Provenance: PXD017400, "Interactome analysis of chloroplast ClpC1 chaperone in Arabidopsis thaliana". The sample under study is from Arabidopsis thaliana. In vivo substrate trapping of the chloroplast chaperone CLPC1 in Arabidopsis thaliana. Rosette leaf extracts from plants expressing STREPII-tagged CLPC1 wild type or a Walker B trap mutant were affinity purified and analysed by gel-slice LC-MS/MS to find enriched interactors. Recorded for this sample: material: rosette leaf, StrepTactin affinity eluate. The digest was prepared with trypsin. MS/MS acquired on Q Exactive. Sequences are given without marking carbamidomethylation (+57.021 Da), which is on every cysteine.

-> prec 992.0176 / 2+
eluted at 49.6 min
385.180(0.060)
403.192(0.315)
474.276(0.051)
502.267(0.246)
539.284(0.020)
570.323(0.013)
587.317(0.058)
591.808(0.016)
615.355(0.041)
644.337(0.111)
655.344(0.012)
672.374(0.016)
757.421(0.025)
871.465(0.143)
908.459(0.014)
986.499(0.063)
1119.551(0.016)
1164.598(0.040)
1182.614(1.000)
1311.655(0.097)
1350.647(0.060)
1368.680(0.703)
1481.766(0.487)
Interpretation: (fo)-IFNVLGEPVDNLGPVDTR - 85%
Modifications: formylation on the N-terminus
Chemical formula: C88H139N23O29
Calculated mass: 1982.0109 Da
Protein: ATP synthase subunit beta, chloroplastic (atpB, P19366)
Protein positions: 110-127
Species: Arabidopsis thaliana
Order not shown by the fragments: I1-V4, P8-V9, P14-R18
Fragment assignments: y5 = 587.317; y6 = 644.337; y7 = 757.421; y8 = 871.465; y9 = 986.499; y11 = 1182.614; y11++ = 591.808; y12 = 1311.655; y13 = 1368.680; y14 = 1481.766; b4 = 502.267; b5 = 615.355; b6 = 672.374; y11-H2O = 1164.598; b6-NH3 = 655.344; int(PVDNL) = 539.284